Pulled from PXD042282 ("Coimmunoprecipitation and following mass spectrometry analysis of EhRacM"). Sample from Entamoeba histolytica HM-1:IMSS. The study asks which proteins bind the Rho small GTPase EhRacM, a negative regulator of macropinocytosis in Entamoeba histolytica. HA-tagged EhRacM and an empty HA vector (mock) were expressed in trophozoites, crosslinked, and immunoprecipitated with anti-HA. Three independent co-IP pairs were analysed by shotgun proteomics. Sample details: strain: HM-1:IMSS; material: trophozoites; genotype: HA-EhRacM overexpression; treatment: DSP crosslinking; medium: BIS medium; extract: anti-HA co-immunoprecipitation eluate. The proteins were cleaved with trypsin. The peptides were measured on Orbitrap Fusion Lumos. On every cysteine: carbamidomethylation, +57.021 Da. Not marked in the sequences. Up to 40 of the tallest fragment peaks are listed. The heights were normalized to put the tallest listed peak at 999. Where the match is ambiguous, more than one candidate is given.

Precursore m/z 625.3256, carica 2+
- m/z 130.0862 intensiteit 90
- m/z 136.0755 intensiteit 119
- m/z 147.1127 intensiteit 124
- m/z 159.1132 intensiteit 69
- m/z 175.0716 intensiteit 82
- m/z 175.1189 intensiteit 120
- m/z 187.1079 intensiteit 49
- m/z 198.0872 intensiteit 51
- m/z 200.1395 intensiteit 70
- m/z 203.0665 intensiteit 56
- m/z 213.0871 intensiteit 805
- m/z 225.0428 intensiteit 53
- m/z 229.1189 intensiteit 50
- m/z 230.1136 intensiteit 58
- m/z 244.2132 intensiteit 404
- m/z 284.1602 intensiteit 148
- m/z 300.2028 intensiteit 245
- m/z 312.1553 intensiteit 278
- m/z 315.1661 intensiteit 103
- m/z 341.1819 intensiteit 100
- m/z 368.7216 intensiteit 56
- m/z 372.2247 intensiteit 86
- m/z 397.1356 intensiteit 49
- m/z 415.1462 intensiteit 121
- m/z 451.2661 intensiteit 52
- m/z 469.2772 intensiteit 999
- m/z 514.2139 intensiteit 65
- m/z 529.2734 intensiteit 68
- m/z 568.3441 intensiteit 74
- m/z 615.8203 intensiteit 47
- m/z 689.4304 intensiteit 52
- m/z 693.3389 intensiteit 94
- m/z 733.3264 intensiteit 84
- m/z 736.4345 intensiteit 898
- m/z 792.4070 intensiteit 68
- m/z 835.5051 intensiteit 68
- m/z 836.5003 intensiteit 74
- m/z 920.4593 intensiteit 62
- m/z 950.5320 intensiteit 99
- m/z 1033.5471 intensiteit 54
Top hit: DSPDVPAVPPQK
Reliability: 99%
Intensity explained: 64%; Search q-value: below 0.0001; Protein: Nitrogen fixation protein NifU (EHI_049620, A0A8U0WQ51); Neutral mass: 1248.637 Da; Stretches of unproven order: D1-S2, P6-A7, P10-Q11
Peak labels:
- m/z 130.0862 intensiteit 90 [y1-NH3]
- m/z 136.0755 intensiteit 119 [n/a]
- m/z 147.1127 intensiteit 124 [y1]
- m/z 159.1132 intensiteit 69 [n/a]
- m/z 175.0716 intensiteit 82 [a2]
- m/z 175.1189 intensiteit 120 [n/a]
- m/z 187.1079 intensiteit 49 [n/a]
- m/z 198.0872 intensiteit 51 [n/a]
- m/z 200.1395 intensiteit 70 [n/a]
- m/z 203.0665 intensiteit 56 [b2]
- m/z 213.0871 intensiteit 805 [int. PD]
- m/z 225.0428 intensiteit 53 [n/a]
- m/z 229.1189 intensiteit 50 [n/a]
- m/z 230.1136 intensiteit 58 [n/a]
- m/z 244.2132 intensiteit 404 [n/a]
- m/z 284.1602 intensiteit 148 [n/a]
- m/z 300.2028 intensiteit 245 [n/a]
- m/z 312.1553 intensiteit 278 [int. PDV]
- m/z 315.1661 intensiteit 103 [n/a]
- m/z 341.1819 intensiteit 100 [n/a]
- m/z 368.7216 intensiteit 56 [y7++]
- m/z 372.2247 intensiteit 86 [y3]
- m/z 397.1356 intensiteit 49 [b4-H2O]
- m/z 415.1462 intensiteit 121 [b4]
- m/z 451.2661 intensiteit 52 [y4-H2O]
- m/z 469.2772 intensiteit 999 [y4]
- m/z 514.2139 intensiteit 65 [b5]
- m/z 529.2734 intensiteit 68 [n/a]
- m/z 568.3441 intensiteit 74 [y5]
- m/z 615.8203 intensiteit 47 [n/a]
- m/z 689.4304 intensiteit 52 [n/a]
- m/z 693.3389 intensiteit 94 [n/a]
- m/z 733.3264 intensiteit 84 [n/a]
- m/z 736.4345 intensiteit 898 [y7]
- m/z 792.4070 intensiteit 68 [n/a]
- m/z 835.5051 intensiteit 68 [y8]
- m/z 836.5003 intensiteit 74 [n/a]
- m/z 920.4593 intensiteit 62 [n/a]
- m/z 950.5320 intensiteit 99 [y9]
- m/z 1033.5471 intensiteit 54 [n/a]